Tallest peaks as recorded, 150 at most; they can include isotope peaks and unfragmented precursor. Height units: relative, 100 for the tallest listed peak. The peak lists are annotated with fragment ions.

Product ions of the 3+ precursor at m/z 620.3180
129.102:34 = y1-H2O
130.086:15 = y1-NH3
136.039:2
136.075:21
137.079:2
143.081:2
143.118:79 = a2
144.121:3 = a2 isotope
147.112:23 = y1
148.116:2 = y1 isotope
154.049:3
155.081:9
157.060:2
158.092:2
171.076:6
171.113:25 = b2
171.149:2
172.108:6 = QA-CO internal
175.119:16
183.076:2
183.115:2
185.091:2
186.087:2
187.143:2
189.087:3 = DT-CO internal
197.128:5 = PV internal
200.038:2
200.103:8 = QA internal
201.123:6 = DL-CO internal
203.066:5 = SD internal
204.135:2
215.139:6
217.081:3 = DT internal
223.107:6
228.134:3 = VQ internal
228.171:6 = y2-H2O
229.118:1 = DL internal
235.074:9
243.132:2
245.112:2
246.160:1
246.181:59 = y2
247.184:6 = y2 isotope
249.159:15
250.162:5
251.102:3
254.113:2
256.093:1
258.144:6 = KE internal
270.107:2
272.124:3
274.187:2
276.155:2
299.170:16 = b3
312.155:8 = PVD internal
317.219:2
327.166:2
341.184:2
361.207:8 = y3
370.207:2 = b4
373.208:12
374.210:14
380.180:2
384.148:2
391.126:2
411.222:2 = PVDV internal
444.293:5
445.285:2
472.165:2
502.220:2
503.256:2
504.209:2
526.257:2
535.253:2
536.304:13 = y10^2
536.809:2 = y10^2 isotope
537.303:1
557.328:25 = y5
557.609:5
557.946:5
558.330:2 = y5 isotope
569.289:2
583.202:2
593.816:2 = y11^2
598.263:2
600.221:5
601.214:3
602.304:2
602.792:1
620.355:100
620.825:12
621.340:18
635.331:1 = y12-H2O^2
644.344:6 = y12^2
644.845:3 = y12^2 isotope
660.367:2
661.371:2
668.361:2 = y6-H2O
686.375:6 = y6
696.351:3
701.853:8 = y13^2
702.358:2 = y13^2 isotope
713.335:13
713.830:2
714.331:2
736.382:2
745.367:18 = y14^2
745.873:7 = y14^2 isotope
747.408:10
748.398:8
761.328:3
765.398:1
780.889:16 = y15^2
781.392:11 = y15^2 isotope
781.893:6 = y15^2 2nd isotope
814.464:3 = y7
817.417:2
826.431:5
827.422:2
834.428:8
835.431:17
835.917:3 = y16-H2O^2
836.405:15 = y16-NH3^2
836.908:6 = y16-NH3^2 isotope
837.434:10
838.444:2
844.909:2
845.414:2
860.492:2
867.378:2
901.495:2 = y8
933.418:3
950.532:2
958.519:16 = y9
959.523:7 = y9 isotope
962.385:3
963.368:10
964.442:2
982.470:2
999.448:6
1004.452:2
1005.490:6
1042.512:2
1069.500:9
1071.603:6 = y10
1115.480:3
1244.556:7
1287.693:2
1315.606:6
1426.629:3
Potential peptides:
* AVQASDTDLGSKEPVDVK [high]
Modified residues: none | Precursor mass error: +0.1 ppm | Cleavages seen: 15 of 17 | Measured neutral mass: 1857.932 Da

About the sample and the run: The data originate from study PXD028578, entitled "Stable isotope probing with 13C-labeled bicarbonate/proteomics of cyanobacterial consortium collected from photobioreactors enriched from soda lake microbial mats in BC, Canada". Organism(s): Phormidium sp. OSCR. Experimental condition: material: cell pellet; treatment: 13C-bicarbonate (2% 13C); setting: stirred photobioreactor, 16:8 h light:dark. Protease used: trypsin. For these measurements the instrument was Q Exactive and fragmentation was done by HCD.